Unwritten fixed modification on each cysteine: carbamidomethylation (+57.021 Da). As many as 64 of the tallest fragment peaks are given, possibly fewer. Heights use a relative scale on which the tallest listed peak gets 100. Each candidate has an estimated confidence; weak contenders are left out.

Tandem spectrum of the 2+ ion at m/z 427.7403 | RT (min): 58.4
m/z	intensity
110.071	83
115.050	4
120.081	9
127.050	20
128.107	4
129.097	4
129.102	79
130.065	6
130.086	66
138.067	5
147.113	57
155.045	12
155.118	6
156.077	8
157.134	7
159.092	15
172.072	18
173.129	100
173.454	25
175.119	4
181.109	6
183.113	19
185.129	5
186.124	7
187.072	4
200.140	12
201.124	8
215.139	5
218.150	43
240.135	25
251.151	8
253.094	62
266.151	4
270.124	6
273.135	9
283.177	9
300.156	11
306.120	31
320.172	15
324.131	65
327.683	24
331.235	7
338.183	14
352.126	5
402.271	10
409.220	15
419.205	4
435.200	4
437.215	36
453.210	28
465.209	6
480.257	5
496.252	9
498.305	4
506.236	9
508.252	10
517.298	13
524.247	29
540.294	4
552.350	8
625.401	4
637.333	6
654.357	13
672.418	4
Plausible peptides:
1. SLHDAIAK, firm, 99%
Monoisotopic mass: 853.4658 Da
Precursor mass error: +0.3 ppm
Explained intensity: 73%
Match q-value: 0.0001
Taxon: Fusobacterium nucleatum
Order taken from the database: S1-L2
Assignments: y1 147.11, y2 218.15, y3 331.24, y4 402.27, y5 517.30, y6 654.36, y6^2 327.68, b2 201.12, b3 338.18, b4 453.21, b5 524.25, b6 637.33, y1-18 129.10, y1-17 130.09, y2-18 200.14, b2-18 183.11, b3-18 320.17, b4-18 435.20, b5-18 506.24, a2 173.13, a5 496.25, int. AI-28 157.13, int. AI 185.13, int. DA 187.07, int. LH 251.15, int. HD 253.09, int. DAI 300.16, int. HDA 324.13, int. LHDA 437.22, immonium H 110.07

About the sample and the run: The sample derives from Fusobacterium nucleatum subsp. nucleatum ATCC 23726. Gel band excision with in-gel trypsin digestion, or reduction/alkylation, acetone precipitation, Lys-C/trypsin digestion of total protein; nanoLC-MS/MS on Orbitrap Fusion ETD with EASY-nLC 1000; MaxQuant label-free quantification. Conditions of this sample: strain: ATCC 23726; material: cells; genome: NZ_CP028109.1. The protein sample was treated with trypsin for digestion. MS instrument: Orbitrap Fusion | fragmentation: HCD.